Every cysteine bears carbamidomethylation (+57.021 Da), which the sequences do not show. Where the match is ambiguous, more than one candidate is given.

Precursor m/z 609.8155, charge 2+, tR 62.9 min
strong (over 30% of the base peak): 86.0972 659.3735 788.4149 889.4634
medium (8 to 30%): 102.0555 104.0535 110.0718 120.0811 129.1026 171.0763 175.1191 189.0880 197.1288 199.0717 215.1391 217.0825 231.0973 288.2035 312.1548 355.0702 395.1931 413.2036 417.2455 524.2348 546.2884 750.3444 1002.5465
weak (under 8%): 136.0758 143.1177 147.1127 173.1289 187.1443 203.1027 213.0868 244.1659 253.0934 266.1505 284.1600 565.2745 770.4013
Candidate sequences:
1. ESLTEIEELR (prob. 99%)
Chemical formula: C51H87N13O21; Precursor error: +2.0 ppm; Matched intensity: 72%; Bond coverage: 8 of 9; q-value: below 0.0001; Measured neutral mass: 1217.616 Da; Order not shown by the fragments: E1-S2
Matched peaks: imm. L/I at 86.0972, y5 at 659.3735, y7 at 889.4634, y6 at 788.4149, y4 at 546.2884, y1 at 175.1191, b2-H2O at 199.0717, y2 at 288.2035, b4-H2O at 413.2036, b2 at 217.0825, b3-H2O at 312.1548, int(TE) at 231.0973, y3 at 417.2455, a1 at 102.0555, y8 at 1002.5465, a2 at 189.0880, int(LT-H2O) at 197.1288, int(LT) at 215.1391, int(LT-CO) at 187.1443, int(TE-H2O) at 213.0868, y6-H2O at 770.4013, int(TE-CO) at 203.1027

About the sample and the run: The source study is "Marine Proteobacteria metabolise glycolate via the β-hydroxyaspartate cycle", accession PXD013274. The sample was obtained from Paracoccus denitrificans PD1222. Experimental condition: strain: PD1222; material: cells; time: mid-exponential phase; extract: SDS lysate, tryptic peptides (SP3). Proteolysis: trypsin. Tandem mass spectra were obtained on Q Exactive.